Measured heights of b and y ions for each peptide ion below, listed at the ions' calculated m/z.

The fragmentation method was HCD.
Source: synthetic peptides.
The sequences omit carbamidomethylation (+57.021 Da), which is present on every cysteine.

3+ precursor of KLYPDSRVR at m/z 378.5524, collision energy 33
175.1190 | 70 (y1)
259.1639 | 999 (y4(2+))
274.1874 | 50 (y2)
316.6774 | 30 (y5(2+))
365.2037 | 450 (y6(2+))
405.2496 | 30 (b3)
446.7354 | 360 (y7(2+))
503.2774 | 220 (y8(2+))
517.3205 | 40 (y4)
617.3293 | 20 (b5)
632.3475 | 30 (y5)
729.4002 | 110 (y6)

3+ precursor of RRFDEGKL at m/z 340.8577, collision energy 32
132.1019 | 190 (y1)
157.1084 | 80 (b2(2+))
230.6426 | 20 (b3(2+))
288.1561 | 999 (b4(2+))
313.2095 | 40 (b2)
352.6774 | 230 (b5(2+))
381.1881 | 230 (b6(2+))
445.2356 | 190 (b7(2+))
460.2779 | 30 (b3)
575.3049 | 30 (b4)
761.3689 | 30 (b6)

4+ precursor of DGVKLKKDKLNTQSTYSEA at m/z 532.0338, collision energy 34
173.0557 | 88 (b2)
219.0975 | 88 (y2)
272.1241 | 158 (b3)
306.1296 | 70 (y3)
385.2502 | 88 (b7(2+))
400.2191 | 88 (b4)
442.7636 | 53 (b8(2+))
490.2876 | 210 (b13(3+))
506.8111 | 70 (b9(2+))
513.3031 | 543 (b5)
519.2983 | 175 (b14(3+))
552.9808 | 298 (b15(3+))
563.3531 | 88 (b10(2+))
607.3353 | 88 (b16(3+))
618.6704 | 88 (y16(3+))
620.3746 | 175 (b11(2+))
636.3459 | 140 (b17(3+))
641.3981 | 105 (b6)
670.8984 | 210 (b12(2+))
734.9277 | 543 (b13(2+))
778.4437 | 508 (b14(2+))
828.9676 | 999 (b15(2+))
884.5200 | 70 (b8)
910.4993 | 245 (b16(2+))
954.0153 | 158 (b17(2+))

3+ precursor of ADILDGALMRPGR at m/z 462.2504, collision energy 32
175.1190 | 50 (y1)
187.0713 | 90 (b2)
300.1554 | 80 (b3)
308.6710 | 10 (y5(2+))
329.1932 | 100 (y3)
365.2130 | 20 (y6(2+))
400.7316 | 20 (y7(2+))
429.2423 | 859 (y8(2+))
486.7558 | 729 (y9(2+))
543.2979 | 999 (y10(2+))
599.8399 | 330 (y11(2+))
616.3348 | 20 (y5)
657.3533 | 130 (y12(2+))
729.4188 | 20 (y6)
857.4774 | 10 (y8)
972.5043 | 10 (y9)